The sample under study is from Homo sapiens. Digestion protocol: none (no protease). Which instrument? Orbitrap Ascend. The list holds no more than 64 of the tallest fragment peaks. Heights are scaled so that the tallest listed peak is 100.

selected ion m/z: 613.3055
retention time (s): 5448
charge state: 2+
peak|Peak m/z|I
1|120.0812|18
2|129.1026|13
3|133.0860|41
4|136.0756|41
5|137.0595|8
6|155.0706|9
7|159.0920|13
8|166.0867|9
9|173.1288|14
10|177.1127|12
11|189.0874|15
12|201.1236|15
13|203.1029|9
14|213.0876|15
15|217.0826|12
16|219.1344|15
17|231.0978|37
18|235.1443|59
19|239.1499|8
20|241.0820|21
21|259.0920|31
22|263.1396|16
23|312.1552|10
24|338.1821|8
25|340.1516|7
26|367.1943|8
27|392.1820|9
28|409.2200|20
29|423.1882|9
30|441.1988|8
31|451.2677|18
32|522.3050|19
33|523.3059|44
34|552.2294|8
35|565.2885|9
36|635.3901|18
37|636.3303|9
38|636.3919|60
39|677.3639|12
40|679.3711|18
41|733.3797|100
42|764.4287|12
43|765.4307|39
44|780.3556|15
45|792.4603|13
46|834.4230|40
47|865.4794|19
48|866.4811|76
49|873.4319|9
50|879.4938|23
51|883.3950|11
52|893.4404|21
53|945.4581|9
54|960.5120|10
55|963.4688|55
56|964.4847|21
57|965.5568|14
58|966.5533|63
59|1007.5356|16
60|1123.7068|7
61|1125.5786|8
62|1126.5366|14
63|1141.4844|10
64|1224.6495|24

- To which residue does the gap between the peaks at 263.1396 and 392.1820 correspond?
  The residue matching the gap of 129.0424 is glutamate (E), residue mass 129.0426.

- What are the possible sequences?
  VYETPAGWRF
Assignment confidence: 99%

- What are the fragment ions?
  * 120.08 = Imm-F
* 136.08 = Imm-Y
* 159.09 = Imm-W
* 166.09 = y1
* 235.14 = a2
* 263.14 = b2
* 367.19 = y6^2
* 392.18 = b3
* 565.29 = y4
* 636.33 = y5
* 733.38 = y6
* 834.42 = y7
* 945.46 = y8-H2O
* 963.47 = y8
* 1126.54 = y9
Probably co-isolated: EEVTELLARY, 2+, precursor 611.82. Ions: b2 259.09, y2 338.18, y3 409.22, y4 522.31, y5 635.39, y6 764.43, y7 865.48